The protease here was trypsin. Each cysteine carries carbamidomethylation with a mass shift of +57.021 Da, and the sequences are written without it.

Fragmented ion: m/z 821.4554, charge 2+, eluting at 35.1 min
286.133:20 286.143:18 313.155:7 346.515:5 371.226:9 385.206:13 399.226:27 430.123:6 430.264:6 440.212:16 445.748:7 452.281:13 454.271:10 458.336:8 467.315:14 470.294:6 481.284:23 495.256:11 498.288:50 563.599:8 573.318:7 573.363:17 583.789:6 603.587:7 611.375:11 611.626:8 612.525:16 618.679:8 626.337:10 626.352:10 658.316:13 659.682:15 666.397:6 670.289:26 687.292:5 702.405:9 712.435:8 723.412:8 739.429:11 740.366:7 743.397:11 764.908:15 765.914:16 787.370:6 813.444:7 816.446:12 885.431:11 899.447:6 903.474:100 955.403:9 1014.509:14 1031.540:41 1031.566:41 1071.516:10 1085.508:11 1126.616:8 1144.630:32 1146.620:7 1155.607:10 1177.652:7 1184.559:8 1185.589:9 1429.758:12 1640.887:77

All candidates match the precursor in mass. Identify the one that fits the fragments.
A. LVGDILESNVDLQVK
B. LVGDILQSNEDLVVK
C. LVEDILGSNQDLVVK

(B)
Matches (b and y ions) = 8 for A, 14 for B and 5 for C.

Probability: 0.99
Matched peaks:
ion	m/z
y8	903.474
b5	498.288
y9	1031.540
y10	1144.630
int(GDIL)	399.226
y5	573.363
y14++	764.908
y9-NH3	1014.509
b4	385.206
y13	1429.758
y7	816.446
b6	611.375
b7	739.429
y6	702.405
y4	458.336
b11	1184.559
y10-H2O	1126.616
a5	470.294